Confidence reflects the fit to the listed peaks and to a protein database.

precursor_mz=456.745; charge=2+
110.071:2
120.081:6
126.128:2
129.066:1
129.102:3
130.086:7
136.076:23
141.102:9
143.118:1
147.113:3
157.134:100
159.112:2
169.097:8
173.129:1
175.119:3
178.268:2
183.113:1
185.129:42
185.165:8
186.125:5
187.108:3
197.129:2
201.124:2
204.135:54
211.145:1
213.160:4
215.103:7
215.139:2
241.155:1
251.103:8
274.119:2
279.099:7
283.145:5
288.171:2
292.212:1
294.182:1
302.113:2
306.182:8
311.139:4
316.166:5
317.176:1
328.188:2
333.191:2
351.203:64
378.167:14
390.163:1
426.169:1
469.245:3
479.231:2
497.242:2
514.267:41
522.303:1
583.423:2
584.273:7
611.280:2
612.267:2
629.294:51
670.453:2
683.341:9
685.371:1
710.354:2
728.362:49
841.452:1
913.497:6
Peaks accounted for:
ion	m/z
y1	204.135
y2	351.203
y3	514.267
y4	629.294
y5	728.362
y6	841.452
b2	185.129
y1-H2O	186.125
y1-NH3	187.108
y2-H2O	333.191
y3-NH3	497.242
y4-H2O	611.280
y4-NH3	612.267
y5-H2O	710.354
a2	157.134
int(LV-CO)	185.165
int(LV)	213.160
int(VD)	215.103
int(DY-CO)	251.103
int(DY)	279.099
int(YF-CO)	283.145
int(YF)	311.139
int(LVD)	328.188
int(VDY)	378.167
int(DYF)	426.169
immonium F	120.081
immonium Y	136.076
Candidate sequences:
  ALVDYFK[+57.0215] | 0.75
Measured neutral mass: 911.475 Da

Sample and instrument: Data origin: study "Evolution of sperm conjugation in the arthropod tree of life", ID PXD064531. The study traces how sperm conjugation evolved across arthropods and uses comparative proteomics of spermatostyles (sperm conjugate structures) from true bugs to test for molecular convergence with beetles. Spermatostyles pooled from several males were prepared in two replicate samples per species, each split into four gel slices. Sample conditions: organism: Cuerna striata; material: spermatostyles (pooled from several males); extract: SDS-PAGE gel slice, in-gel tryptic digest; fraction: gel slice 3. Peptides were generated by digestion with trypsin. Instrument | Orbitrap Fusion Lumos.